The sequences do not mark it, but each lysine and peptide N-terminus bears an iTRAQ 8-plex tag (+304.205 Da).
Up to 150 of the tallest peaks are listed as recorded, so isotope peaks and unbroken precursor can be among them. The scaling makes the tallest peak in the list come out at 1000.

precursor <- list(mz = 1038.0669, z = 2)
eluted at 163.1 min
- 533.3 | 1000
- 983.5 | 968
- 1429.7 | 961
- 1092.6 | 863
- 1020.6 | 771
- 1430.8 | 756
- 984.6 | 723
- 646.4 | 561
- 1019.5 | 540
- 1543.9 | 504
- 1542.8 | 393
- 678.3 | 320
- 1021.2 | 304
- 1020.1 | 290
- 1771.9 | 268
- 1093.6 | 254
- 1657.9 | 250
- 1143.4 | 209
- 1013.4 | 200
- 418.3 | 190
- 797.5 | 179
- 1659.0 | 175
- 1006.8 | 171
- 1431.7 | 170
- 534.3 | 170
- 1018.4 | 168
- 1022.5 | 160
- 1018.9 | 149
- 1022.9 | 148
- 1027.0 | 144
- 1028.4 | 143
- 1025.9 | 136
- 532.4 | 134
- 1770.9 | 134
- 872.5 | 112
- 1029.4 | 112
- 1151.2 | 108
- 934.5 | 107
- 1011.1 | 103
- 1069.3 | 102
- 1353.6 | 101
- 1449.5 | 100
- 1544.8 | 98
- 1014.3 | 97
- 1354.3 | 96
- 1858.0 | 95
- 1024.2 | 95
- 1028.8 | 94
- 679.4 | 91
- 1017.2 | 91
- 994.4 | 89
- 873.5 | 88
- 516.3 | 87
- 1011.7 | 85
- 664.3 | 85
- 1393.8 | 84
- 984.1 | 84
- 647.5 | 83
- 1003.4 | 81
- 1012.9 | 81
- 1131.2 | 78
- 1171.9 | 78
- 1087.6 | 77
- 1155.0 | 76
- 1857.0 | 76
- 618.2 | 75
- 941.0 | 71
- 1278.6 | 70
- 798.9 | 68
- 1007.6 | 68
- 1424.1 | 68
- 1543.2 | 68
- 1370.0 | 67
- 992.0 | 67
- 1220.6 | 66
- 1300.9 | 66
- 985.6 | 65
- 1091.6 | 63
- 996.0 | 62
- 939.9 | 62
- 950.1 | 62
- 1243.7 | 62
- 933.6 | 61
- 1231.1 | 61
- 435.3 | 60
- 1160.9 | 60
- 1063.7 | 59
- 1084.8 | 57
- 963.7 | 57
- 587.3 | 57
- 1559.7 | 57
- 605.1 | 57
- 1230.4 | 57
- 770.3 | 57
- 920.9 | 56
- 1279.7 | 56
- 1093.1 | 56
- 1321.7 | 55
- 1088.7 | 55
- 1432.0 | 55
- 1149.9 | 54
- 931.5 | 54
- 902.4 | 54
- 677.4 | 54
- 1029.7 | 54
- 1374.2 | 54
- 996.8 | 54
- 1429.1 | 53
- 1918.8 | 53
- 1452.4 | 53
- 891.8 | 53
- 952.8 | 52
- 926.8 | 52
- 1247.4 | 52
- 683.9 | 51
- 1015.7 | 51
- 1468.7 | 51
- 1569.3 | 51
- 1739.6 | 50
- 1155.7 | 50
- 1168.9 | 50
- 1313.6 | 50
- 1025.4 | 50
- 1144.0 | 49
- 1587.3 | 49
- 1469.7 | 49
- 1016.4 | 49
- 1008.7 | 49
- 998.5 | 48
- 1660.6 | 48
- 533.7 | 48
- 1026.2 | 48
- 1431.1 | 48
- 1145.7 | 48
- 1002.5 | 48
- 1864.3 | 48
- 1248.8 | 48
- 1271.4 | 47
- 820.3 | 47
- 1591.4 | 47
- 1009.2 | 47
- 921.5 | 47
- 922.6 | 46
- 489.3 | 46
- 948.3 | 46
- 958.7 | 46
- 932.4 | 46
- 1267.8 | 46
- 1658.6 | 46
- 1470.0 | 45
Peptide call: IDIPSFDWPIAPFPR - 0.98
PTMs: only the fixed ones | Molecular formula: C94[13C]7H147N22[15N]O24 | Monoisotopic mass: 2074.1195 Da | Share of listed intensity explained: 32% | Cleavages seen: 7 of 14 | Source protein: 4-aminobutyrate aminotransferase, mitochondrial (ABAT, P80404) | Residues: 236-250 | Species: Homo sapiens | Residues the ladder does not order: P4-D7, P9-I10, P12-R15
Assignments: b1 418.3, y4 516.3, b2 533.3, y5 587.3, b3 646.4, b3+i 647.5, y7 797.5, y8 983.5, b7 1092.6, b8 1278.6, b8+i 1279.7, y12 1429.7, y12+i 1430.8, y13 1542.8, y14 1657.9

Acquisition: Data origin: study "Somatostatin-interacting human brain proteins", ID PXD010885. Sample from Homo sapiens. Conditions of this sample: material: brain frontal lobe extract; clinical group: non-dementia postmortem; extract: streptavidin affinity capture eluate with biotinylated somatostatin peptide baits; mixed baits: SST28, SST14, SST14Δ7–10 control. The enzyme used for digestion was trypsin. Data were collected with CID fragmentation on Orbitrap Fusion ETD. Low-resolution MS/MS; allow 0.5 m/z on fragment masses.